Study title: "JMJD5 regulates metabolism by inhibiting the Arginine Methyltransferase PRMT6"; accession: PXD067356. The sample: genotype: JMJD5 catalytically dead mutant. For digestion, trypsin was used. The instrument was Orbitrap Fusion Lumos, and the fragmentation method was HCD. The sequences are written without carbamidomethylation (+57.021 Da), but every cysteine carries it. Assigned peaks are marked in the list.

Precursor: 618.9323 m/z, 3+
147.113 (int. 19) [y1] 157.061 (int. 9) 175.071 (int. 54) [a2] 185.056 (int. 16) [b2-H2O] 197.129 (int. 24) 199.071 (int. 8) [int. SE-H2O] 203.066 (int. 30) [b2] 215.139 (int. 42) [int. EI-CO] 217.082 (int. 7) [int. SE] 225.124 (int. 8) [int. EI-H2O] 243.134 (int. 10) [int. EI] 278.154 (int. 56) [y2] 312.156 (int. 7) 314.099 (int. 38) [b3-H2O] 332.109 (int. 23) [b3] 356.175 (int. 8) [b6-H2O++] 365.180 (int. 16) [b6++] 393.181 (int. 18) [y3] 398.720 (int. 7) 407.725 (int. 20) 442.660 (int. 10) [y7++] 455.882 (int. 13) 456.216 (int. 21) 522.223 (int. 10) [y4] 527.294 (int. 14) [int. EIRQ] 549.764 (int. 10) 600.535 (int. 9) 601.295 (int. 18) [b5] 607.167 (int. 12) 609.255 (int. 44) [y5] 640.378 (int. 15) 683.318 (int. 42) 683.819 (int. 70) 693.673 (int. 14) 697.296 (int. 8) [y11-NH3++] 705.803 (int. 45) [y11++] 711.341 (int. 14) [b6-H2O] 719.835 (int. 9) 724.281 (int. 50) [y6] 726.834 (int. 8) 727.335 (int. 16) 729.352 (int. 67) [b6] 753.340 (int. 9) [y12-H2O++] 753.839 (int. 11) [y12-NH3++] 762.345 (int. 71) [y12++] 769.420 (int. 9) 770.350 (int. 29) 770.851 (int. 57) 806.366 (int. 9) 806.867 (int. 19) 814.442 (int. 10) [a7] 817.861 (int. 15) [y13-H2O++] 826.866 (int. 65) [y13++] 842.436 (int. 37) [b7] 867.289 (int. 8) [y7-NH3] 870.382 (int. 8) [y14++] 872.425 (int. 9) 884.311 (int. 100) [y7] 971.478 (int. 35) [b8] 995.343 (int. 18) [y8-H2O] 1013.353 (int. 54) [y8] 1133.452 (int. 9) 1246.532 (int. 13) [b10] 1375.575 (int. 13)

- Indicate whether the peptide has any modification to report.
  No modifications to list.

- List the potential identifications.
  1. DSEIRQIECDSEDMK	very strong

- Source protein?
  THO complex subunit 1 (THOC1, Q96FV9, Homo sapiens), residues 596 to 610.

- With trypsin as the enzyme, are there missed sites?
  It contains 1, located after R5.

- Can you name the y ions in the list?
  y1, y2, y3, y4, y5, y6, y7, y8, y11, y12, y13 and y14.

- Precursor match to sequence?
  Error -1.1 ppm vs. calculated m/z 618.9330.